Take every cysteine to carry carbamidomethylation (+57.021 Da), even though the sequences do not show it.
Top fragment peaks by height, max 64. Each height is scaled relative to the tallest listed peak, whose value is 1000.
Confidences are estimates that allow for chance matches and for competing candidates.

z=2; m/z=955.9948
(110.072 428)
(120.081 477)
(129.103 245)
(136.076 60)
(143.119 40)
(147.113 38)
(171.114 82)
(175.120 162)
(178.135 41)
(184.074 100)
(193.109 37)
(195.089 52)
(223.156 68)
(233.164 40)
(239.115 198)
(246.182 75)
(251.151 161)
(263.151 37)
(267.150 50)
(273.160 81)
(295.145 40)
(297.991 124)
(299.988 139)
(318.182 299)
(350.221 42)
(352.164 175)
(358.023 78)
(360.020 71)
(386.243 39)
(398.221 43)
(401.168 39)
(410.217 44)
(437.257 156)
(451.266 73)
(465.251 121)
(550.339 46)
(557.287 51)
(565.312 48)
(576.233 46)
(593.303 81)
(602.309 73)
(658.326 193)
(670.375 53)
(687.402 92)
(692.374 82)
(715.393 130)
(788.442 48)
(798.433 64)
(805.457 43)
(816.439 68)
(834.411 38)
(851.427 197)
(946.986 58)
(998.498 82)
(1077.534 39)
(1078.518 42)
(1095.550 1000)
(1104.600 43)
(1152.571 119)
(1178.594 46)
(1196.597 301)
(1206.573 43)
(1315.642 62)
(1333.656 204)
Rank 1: IGFFLHTPFPSSEIYR
Estimated probability: 99%
Precursor mass error: +1.2 ppm
Explained intensity: 72%
Bonds covered: 10 of 15
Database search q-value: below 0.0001
Protein: Trehalose-6-phosphate synthase (NCU09715, Q7S2R1)
Protein positions: 173-188
Explained peaks:
(110.072 428) immonium H
(120.081 477) immonium F
(129.103 245) n/a
(136.076 60) immonium Y
(143.119 40) a2
(147.113 38) n/a
(171.114 82) b2
(175.120 162) y1
(178.135 41) n/a
(184.074 100) n/a
(193.109 37) n/a
(195.089 52) n/a
(223.156 68) int LH-CO
(233.164 40) n/a
(239.115 198) int HT
(246.182 75) n/a
(251.151 161) int LH
(263.151 37) n/a
(267.150 50) int FF-CO
(273.160 81) n/a
(295.145 40) int FF
(297.991 124) n/a
(299.988 139) n/a
(318.182 299) b3
(350.221 42) n/a
(352.164 175) int GFF
(358.023 78) n/a
(360.020 71) n/a
(386.243 39) n/a
(398.221 43) int FLH
(401.168 39) int PSSE
(410.217 44) n/a
(437.257 156) a4
(451.266 73) y3
(465.251 121) b4
(550.339 46) n/a
(557.287 51) n/a
(565.312 48) n/a
(576.233 46) n/a
(593.303 81) n/a
(602.309 73) n/a
(658.326 193) y11-H2O 2+
(670.375 53) n/a
(687.402 92) a6
(692.374 82) n/a
(715.393 130) b6
(788.442 48) a7
(798.433 64) b7-H2O
(805.457 43) n/a
(816.439 68) b7
(834.411 38) n/a
(851.427 197) y7
(946.986 58) prec-H2O 2+
(998.498 82) y8
(1077.534 39) y9-H2O
(1078.518 42) y9-NH3
(1095.550 1000) y9
(1104.600 43) n/a
(1152.571 119) n/a
(1178.594 46) y10-H2O
(1196.597 301) y10
(1206.573 43) n/a
(1315.642 62) y11-H2O
(1333.656 204) y11

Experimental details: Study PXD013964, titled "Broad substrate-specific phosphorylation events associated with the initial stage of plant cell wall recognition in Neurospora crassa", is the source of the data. The sample was sourced from Neurospora crassa. Protease: trypsin. MS used: Q Exactive.